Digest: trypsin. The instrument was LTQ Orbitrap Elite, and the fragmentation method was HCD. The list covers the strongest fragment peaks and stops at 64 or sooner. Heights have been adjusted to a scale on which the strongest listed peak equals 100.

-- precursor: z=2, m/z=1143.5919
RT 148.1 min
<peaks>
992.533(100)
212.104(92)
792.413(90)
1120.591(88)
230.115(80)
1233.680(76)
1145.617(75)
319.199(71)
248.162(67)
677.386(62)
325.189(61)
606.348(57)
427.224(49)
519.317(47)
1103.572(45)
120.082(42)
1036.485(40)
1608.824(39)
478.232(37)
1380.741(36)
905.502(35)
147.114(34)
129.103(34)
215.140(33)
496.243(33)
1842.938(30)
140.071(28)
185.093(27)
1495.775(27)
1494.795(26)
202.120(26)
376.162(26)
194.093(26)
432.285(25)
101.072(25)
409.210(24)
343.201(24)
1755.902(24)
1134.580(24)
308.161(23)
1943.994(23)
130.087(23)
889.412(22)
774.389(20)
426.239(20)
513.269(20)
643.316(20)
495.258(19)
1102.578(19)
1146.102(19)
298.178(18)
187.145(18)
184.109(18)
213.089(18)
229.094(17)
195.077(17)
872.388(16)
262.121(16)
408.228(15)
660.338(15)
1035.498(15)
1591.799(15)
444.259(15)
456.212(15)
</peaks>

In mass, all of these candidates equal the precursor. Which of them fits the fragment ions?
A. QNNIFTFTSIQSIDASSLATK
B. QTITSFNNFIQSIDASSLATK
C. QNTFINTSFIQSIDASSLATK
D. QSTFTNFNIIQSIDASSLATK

Answer B: QTITSFNNFIQSIDASSLATK. Matching the b and y ions to the spectrum gives 12 for A, 20 for B, 13 for C and 12 for D.

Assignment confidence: 0.99
Peak labels: 101.072 a1, 120.082 immonium F, 129.103 y1-H2O, 130.087 y1-NH3, 147.114 y1, 187.145 TI-CO internal, 202.120 a2, 212.104 b2-H2O, 213.089 b2-NH3, 215.140 TI internal, 229.094 NN internal, 230.115 b2, 248.162 y2, 262.121 FN internal, 319.199 y3, 325.189 b3-H2O, 343.201 b3, 376.162 FNN internal, 426.239 b4-H2O, 427.224 b4-NH3, 432.285 y4, 513.269 b5-H2O, 519.317 y5, 606.348 y6, 660.338 b6-H2O, 677.386 y7, 774.389 b7-H2O, 792.413 y8, 889.412 b8-NH3, 905.502 y9, 992.533 y10, 1035.498 b9-H2O, 1036.485 b9-NH3, 1102.578 y11-H2O, 1103.572 y11-NH3, 1120.591 y11, 1134.580 precursor-H2O++, 1233.680 y12, 1380.741 y13, 1494.795 y14, 1591.799 b14-H2O, 1608.824 y15, 1755.902 y16, 1842.938 y17, 1943.994 y18